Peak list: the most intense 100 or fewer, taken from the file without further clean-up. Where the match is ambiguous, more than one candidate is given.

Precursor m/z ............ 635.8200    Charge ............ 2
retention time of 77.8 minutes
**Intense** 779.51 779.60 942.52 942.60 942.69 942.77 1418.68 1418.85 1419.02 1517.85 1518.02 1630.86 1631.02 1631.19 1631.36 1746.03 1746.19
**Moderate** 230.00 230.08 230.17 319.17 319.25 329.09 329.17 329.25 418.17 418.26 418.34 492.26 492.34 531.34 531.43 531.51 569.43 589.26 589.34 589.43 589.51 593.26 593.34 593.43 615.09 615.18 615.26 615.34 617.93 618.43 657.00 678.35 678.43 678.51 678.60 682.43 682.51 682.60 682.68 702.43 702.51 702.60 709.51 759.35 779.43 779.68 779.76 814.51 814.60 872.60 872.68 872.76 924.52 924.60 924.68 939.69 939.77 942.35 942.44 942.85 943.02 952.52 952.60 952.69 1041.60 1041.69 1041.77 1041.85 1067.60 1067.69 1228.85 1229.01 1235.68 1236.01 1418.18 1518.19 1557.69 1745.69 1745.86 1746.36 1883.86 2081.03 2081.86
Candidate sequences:
* DNVYTFLVD(cam)K	20%
* DNVYTFLVDK(cam)	15%
These differ only in where the modification sits.
Observed mass: 1269.625 Da
Labelled peaks, assuming the first: 942.60 is y7; 779.51 is y6; 1041.69 is y8; 678.51 is y5; 329.17 is b3; 230.08 is b2; 924.60 is y7-H2O or a8; 531.43 is y4; 952.60 is b8; 418.26 is y3; 593.34 is b5; 492.34 is b4; 319.17 is y2

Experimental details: Species in the dataset: Mycoplasmoides genitalium G37 and Mycoplasma mycoides subsp. capri str. GM12. Sample details: strain: JCVI-Syn3A; material: membrane-enriched cell fraction; genotype: synthetic minimal genome; medium: SP4 medium with 3 mg/mL maltose; time: stationary phase; extract: trypsin/Lys-C digest, C18 cleanup. Peptides were produced with trypsin as the protease. Tandem mass spectra were obtained on LTQ Orbitrap Velos Pro. Expect fragment mass errors of up to 0.5 m/z.